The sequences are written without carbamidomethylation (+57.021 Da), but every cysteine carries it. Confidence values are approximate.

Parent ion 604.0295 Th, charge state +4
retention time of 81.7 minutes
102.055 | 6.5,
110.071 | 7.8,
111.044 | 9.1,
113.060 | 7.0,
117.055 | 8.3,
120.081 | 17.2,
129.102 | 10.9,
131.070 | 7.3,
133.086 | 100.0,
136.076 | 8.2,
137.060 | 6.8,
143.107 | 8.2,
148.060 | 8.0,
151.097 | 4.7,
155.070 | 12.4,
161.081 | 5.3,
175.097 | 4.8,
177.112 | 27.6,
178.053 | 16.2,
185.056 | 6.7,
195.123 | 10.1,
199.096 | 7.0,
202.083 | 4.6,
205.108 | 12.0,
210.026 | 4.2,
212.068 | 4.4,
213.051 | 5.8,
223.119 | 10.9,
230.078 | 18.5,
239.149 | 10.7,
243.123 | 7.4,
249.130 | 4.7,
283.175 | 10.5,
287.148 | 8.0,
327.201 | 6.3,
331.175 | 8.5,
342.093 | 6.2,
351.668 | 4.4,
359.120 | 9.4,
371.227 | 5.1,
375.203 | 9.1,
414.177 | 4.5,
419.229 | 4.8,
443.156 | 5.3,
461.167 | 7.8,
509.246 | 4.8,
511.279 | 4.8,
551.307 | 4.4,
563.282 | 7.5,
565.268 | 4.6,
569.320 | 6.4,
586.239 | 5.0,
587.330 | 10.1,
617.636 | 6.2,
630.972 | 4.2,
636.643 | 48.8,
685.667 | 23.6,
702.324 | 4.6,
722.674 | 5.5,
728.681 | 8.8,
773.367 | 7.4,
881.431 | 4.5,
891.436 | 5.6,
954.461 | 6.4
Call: DNEFGYSNRVVDLMAHMASKE (prob. 99%)
Modifications: none | Monoisotopic mass: 2412.0838 Da | Mass error: +2.1 ppm | Intensity explained: 35% | Bonds covered: 10 of 20 | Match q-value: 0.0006 | From protein: Glyceraldehyde-3-phosphate dehydrogenase (GAPDH, P04406) | Protein's organism: Homo sapiens | Precursor neutral mass: 2412.089 Da | Residues the ladder does not order: D1-N2, S7-D12, L13-M14, M17-K20
Peak annotations:
y(1) 148.060
y(5) 565.268
y(6) 702.324
y(6)++ 351.668
y(7) 773.367
y(9)++ 509.246
y(15)+++ 563.282
y(16)+++ 617.636
y(17)++ 954.461
y(17)+++ 636.643
y(18)+++ 685.667
y(19)+++ 728.681
b(2) 230.078
b(3) 359.120
b(2)-H2O 212.068
b(2)-NH3 213.051
b(3)-NH3 342.093
a(2) 202.083
immonium E 102.055
immonium H 110.071
immonium F 120.081
immonium Y 136.076

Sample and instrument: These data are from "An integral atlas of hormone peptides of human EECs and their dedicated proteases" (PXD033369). Sample species: Homo sapiens. Experimental condition: genotype: CPE knockout. Proteolytic digestion was not part of the sample preparation. These spectra were measured on Orbitrap Exploris 480.